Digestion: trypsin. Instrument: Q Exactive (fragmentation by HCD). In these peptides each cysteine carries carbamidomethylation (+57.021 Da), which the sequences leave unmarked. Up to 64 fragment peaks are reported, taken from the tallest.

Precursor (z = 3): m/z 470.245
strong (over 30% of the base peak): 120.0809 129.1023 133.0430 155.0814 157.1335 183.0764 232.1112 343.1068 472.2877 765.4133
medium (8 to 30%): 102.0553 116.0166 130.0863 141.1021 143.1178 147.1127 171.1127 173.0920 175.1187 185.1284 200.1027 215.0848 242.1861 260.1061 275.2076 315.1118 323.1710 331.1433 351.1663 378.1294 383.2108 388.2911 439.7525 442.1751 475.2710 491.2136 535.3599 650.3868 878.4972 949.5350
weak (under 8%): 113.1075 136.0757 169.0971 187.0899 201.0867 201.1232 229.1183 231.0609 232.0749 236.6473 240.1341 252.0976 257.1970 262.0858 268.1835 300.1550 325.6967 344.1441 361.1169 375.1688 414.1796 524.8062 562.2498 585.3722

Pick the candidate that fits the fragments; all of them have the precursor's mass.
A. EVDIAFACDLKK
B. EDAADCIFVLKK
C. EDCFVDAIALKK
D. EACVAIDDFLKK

Answer D: EACVAIDDFLKK. Ion matches (b and y): 5 for A, 3 for B, 3 for C and 16 for D.

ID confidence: near certain, 99%
Identified fragments: 147.1127 -> y1 +K, 275.2076 -> y2 +K, 388.2911 -> y3 +L, 535.3599 -> y4 +F, 268.1835 -> y4 2+, 650.3868 -> y5 +D, 325.6967 -> y5 2+, 765.4133 -> y6 +D, 383.2108 -> y6 2+, 878.4972 -> y7 +I, 439.7525 -> y7 2+, 949.5350 -> y8 +A, 475.2710 -> y8 2+, 524.8062 -> y9 2+ +V, 201.0867 -> b2 +EA, 361.1169 -> b3 +C, 129.1023 -> y1-H2O, 130.0863 -> y1-NH3, 257.1970 -> y2-H2O, 183.0764 -> b2-H2O, 343.1068 -> b3-H2O, 442.1751 -> b4-H2O, 102.0553 -> a1, 173.0920 -> a2, 143.1178 -> internal VA-CO, 157.1335 -> internal AI-CO, 171.1127 -> internal VA, 185.1284 -> internal AI, 201.1232 -> internal ID-CO, 229.1183 -> internal ID, 231.0609 -> internal DD, 232.0749 -> internal AC, 232.1112 -> internal CV-CO, 242.1861 -> internal LK, 260.1061 -> internal CV, 300.1550 -> internal AID, 331.1433 -> internal ACV, 344.1441 -> internal IDD, 378.1294 -> internal DDF, 491.2136 -> internal IDDF, 120.0809 -> imm. F, 133.0430 -> imm. C(cam)